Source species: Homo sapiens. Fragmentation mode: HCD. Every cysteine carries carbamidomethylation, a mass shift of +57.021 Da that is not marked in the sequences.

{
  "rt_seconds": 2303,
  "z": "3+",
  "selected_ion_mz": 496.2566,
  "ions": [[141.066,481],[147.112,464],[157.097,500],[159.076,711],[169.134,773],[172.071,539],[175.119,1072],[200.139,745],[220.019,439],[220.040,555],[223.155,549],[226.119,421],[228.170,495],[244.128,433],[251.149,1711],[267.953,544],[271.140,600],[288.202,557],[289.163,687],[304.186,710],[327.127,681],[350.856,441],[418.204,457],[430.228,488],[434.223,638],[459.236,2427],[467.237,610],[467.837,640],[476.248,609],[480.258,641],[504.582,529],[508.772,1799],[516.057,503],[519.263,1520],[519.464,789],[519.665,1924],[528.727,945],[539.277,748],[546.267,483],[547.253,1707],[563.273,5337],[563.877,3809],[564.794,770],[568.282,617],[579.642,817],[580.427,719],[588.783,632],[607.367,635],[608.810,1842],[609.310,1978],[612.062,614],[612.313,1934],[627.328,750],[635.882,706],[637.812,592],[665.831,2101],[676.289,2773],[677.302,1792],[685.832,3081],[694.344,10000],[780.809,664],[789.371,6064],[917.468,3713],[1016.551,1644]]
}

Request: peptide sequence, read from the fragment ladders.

Precursor at m/z 496.2566 and 3+, hence neutral mass 1485.748 Da.

y series (read from the C-terminus; start 19.018, water plus a proton):
y1 175.119: +156.101 = R
y2 289.163: +114.044 = N
y3 418.204: +129.041 = E
y4 547.253: +129.049 = E
y5 676.289: +129.036 = E
y6 789.371: +113.082 = L/I
y7 917.468: +128.097 = K
Gap from the last y ion to MH+: 569.29 = an unread stretch

b ladder from the N-terminus, baseline proton = 1.007:
b 157.097: +156.090 = tentatively R, or G + V, order unknown
b 271.140: +114.043 = N

Between the cleavages of b 271.140 and y 917.468, by the precursor mass: 299.15 = tentatively L/I + W, order unknown

Putting the steps together: [156.090 Da]N[299.15 Da]KLEEENR. This is not a full sequence. Mass does not tell L from I, so L stands for either.

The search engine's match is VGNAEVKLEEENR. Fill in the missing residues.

156.090 Da is VG, whose residues add up to 156.090.
299.15 Da is AEV, whose residues add up to 299.148.
Whole peptide: calculated 1485.742 Da, measured 1485.748.

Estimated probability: 99%
Ions assigned: b2 = 157.097; int GN = 172.071; y1 = 175.119; int VK = 228.170; b3 = 271.140; y2 = 289.163; y3 = 418.204; y7 2+ = 459.236; y8 2+ = 508.772; y4 = 547.253; y10 2+ = 608.810; y10 2+ isotope = 609.310; y11 2+ = 665.831; y5 = 676.289; y12-NH3 2+ = 685.832; y12 2+ = 694.344; y6 = 789.371; y7 = 917.468